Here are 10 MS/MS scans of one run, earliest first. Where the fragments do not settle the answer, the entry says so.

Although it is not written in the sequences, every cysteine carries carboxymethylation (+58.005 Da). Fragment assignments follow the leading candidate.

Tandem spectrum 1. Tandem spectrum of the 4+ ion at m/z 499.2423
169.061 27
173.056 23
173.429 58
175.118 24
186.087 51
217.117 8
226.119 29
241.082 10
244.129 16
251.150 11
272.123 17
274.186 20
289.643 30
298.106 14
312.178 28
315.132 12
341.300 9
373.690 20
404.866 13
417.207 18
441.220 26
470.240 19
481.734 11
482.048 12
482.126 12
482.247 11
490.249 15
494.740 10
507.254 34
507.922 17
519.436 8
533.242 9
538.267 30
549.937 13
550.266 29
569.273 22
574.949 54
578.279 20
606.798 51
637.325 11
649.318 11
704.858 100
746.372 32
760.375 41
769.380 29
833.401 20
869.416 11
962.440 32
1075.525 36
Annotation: -
Possible peptides: none found

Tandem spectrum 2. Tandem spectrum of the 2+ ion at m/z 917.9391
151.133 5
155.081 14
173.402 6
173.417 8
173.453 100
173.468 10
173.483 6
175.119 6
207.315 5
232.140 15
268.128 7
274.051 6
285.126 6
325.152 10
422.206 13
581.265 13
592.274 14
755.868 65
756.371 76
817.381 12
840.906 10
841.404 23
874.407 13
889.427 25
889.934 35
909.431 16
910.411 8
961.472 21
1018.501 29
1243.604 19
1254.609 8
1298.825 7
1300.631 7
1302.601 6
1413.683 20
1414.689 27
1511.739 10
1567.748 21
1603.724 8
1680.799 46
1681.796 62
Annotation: y1+ 175.119, y2+ 232.140, y5+ 581.265, y9+ 961.472, y10+ 1018.501, y12+ 1243.604, y13+ 1300.631, y14+ 1413.683, y15++ 755.868, y16+ 1567.748, y17+ 1680.799, y17++ 840.906, y18++ 889.427, b2+ 155.081, b3+ 268.128, b4+ 325.152, b5+ 422.206, b7+ 592.274, b9+ 817.381, b10+ 874.407, b14+ 1254.609, b17+ 1603.724, parent-NH3++ 909.431, y15++ iso1 756.371, y18++ iso1 889.934, y14+ iso1 1414.689, y17+ iso1 1681.796
Possible peptides:
1. GPP(ox)GPP(ox)GPQGPP(ox)GIGYEGR, 70%

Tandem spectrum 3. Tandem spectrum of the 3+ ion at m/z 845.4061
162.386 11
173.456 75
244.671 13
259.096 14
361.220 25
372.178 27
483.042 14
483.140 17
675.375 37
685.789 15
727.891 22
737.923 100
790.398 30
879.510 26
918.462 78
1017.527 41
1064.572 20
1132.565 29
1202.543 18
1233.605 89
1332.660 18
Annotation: y3+ 361.220, y6+ 675.375, y7+ 790.398, y8+ 918.462, y9+ 1017.527, y10+ 1132.565, y11+ 1233.605, y12+ 1332.660, b2+ 259.096, b3+ 372.178, b10+ 1202.543
Possible peptides:
1. (fo)-TEIDKPSQM(ox)QVTDVQDNSISVR, 20%
2. (fo)-TEIDKP(ox)SQMQVTDVQDNSISVR, 10%
3. T(fo)EIDKPSQM(ox)QVTDVQDNSISVR, 5%
Positional isomers that this scan does not fully resolve.

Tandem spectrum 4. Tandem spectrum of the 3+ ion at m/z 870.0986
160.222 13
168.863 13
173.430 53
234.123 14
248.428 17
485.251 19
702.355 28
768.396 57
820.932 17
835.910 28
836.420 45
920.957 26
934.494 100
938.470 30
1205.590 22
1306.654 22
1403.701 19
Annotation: y12+ 1306.654, y13+ 1403.701, y13++ 702.355, y16++ 835.910, y18++ 920.957, b5+ 485.251, b8+ 768.396, b10+ 938.470, b13+ 1205.590, b5-H2O++ 234.123
Possible peptides:
1. DGVGRP(ox)GLP(ox)GPP(ox)GPP(ox)GPVIYVSSEDK, 35%

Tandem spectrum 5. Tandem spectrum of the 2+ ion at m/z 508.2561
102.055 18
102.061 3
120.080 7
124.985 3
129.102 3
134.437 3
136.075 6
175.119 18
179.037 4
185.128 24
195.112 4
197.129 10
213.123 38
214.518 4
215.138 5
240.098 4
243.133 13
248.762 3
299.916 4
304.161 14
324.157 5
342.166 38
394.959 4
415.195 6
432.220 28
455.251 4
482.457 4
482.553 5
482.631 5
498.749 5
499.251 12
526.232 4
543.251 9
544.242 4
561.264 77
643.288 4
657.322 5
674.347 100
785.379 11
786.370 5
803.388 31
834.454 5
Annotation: y1+ 175.119, y2+ 304.161, y3+ 432.220, y4+ 561.264, y5+ 674.347, y6+ 803.388, b2+ 213.123, b3+ 342.166, b4+ 455.251, y3-NH3+ 415.195, y4-H2O+ 543.251, y5-NH3+ 657.322, y6-H2O+ 785.379, y6-NH3+ 786.370, b2-H2O+ 195.112, b3-H2O+ 324.157, a2+ 185.128, parent-H2O++ 499.251, internal LE-CO 215.138, internal LE 243.133, imm. E 102.055
Possible peptides:
1. (fo)-ALELEQER, 85%

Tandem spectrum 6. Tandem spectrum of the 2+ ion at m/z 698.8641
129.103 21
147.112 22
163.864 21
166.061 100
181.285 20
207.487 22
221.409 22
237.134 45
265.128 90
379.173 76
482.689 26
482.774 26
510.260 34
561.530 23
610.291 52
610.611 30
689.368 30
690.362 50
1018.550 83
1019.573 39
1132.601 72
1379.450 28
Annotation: y1+ 147.112, y4+ 510.260, y9+ 1018.550, y10+ 1132.601, b1+ 166.061, b2+ 265.128, b3+ 379.173, y1-H2O+ 129.103, a2+ 237.134, parent-NH3++ 690.362
Possible peptides:
1. (fo)-HVNPVQALSEFK, 35%

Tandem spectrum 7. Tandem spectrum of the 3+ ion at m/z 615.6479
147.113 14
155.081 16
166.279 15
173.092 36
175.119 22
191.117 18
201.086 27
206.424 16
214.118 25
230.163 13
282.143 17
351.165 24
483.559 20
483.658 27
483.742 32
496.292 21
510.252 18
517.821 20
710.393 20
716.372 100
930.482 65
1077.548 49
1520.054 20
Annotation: y1+ 175.119, y6+ 710.393, y8+ 930.482, y9+ 1077.548, y13++ 716.372, b2+ 201.086, b3-H2O+ 282.143, a2+ 173.092, internal PG 155.081, internal VN 214.118
Possible peptides:
1. EAVNPGSLFGYS(fo)VALHR, 40%

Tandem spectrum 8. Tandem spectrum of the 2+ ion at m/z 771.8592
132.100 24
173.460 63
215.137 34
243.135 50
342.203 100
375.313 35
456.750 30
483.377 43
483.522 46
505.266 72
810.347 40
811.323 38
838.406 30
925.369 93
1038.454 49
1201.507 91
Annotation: y7+ 810.347, y8+ 925.369, y9+ 1038.454, y10+ 1201.507, b2+ 243.135, b3+ 342.203, b4+ 505.266, a2+ 215.137
Possible peptides:
1. (fo)-TIVYLDGSTQTCR, 35%

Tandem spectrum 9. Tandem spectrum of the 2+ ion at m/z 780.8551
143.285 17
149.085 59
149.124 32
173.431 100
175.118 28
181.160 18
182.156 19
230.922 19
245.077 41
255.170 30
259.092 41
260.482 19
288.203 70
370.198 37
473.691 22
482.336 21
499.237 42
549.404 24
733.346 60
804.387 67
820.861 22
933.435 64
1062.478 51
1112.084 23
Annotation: y1+ 175.118, y2+ 288.203, y6+ 733.346, y7+ 804.387, y8+ 933.435, y9+ 1062.478, b2+ 255.170, b3+ 370.198, b4+ 499.237, internal DE 245.077, internal EE 259.092
Possible peptides:
1. (fo)-LLDEEEATDNDLR, 90%

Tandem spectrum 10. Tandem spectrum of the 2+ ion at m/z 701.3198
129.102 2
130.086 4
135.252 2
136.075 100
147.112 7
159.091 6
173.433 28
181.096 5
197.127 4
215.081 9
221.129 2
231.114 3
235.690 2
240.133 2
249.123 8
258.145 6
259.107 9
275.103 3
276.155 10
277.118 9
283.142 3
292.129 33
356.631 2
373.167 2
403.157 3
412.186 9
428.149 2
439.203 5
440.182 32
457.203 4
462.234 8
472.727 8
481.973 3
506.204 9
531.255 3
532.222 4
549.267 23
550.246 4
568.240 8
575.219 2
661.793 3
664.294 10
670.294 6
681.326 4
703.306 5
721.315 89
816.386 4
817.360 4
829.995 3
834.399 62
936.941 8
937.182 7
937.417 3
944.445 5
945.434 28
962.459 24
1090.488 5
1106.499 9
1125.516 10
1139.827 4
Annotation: y1+ 147.112, y2+ 276.155, y3+ 462.234, y4+ 549.267, y5+ 664.294, y6+ 721.315, y7+ 834.399, y8+ 962.459, y9+ 1125.516, b2+ 277.118, b3+ 440.182, b4+ 568.240, b5+ 681.326, y1-H2O+ 129.102, y1-NH3+ 130.086, y2-H2O+ 258.145, y4-H2O+ 531.255, y6-H2O+ 703.306, y7-H2O+ 816.386, y8-H2O+ 944.445, y8-NH3+ 945.434, y8-H2O++ 472.727, b2-H2O+ 259.107, a2+ 249.123, a3+ 412.186, internal YQ 292.129, imm. Y 136.075, imm. W 159.091
Possible peptides:
1. (fo)-TFYQIGDSWEK, 85%

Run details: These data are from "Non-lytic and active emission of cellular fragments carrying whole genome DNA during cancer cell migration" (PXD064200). Organism(s): Mus musculus. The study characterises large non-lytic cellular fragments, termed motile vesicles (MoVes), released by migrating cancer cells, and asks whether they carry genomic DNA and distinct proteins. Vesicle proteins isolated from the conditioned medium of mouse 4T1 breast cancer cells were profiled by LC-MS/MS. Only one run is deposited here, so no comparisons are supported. Digested with trypsin. Spectra from Orbitrap Fusion.